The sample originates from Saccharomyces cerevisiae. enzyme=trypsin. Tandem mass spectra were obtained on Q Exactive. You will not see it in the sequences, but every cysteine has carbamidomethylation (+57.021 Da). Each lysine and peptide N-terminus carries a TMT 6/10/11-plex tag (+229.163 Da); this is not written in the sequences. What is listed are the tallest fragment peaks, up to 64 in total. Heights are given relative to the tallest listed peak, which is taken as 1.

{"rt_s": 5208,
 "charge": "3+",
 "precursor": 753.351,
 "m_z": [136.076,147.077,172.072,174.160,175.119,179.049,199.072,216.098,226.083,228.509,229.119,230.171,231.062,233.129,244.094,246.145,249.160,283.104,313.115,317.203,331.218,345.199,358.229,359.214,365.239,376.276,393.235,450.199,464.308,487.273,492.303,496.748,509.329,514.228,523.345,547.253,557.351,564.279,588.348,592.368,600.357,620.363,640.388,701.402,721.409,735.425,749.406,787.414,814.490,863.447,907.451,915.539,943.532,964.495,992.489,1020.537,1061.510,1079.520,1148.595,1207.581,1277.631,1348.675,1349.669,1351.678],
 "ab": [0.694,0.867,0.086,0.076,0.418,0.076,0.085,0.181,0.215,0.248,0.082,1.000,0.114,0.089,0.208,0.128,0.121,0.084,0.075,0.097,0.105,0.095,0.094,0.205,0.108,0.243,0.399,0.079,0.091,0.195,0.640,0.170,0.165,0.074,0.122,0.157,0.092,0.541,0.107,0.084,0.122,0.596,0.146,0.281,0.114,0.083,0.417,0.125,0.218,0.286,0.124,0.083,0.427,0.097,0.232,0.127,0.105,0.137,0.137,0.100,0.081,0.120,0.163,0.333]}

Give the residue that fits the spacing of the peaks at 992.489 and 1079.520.
Gap of 87.031 observed, consistent with residue mass 87.032 for serine (S).

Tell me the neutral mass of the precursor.
Take the m/z, subtract 1.00728, multiply what remains by 3, and you get 2257.031 Da.

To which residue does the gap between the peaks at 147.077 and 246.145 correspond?
The distance between the peaks is 99.068, which fits the residue mass of valine (V), 99.068.

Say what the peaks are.
136.08 is immonium Y, 147.08 is y1, 229.12 is y2-NH3, 230.17 is tag ion, 246.15 is y2, 365.24 is a1, 393.24 is b1, 464.31 is a2, 492.30 is b2, 592.37 is a3, 620.36 is b3, 721.41 is a4, 749.41 is b4, 863.45 is b5, 964.50 is a6, 992.49 is b6, 1061.51 is b7-H2O, 1079.52 is b7, 1207.58 is b8

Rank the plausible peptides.
YVQENESQYIDDQGNVQ
Assignment confidence: 99%

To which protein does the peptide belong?
RuvB-like protein 2 (RVB2, Q12464), residues 439 to 455.

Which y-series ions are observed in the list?
y1 and y2.

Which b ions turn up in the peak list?
b1, b2, b3, b4, b5, b6, b7 and b8.